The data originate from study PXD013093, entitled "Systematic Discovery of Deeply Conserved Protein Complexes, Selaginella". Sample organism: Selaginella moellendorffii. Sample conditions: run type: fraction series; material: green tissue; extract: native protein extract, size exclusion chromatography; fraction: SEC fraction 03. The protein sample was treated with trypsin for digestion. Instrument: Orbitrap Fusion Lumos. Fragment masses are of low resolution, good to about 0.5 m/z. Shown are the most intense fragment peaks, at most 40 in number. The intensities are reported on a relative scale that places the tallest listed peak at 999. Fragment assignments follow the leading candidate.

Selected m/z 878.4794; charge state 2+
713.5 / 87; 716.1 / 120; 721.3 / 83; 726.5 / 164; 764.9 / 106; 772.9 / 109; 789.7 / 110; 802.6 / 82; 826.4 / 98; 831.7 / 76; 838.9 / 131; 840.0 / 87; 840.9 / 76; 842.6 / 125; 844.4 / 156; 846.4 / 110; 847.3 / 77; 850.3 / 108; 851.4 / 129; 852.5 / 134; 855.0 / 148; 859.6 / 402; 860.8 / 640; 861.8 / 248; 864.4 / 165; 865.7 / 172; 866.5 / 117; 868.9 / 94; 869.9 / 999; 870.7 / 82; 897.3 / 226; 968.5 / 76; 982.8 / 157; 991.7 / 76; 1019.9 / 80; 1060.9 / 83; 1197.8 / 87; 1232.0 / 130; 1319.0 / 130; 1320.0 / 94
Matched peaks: 772.9 y7, 1232.0 y12, 1319.0 y13, 1320.0 y13 13C
Candidates:
1. QPVISSSGLDSLSQPIK (70%)
Observed mass: 1754.944 Da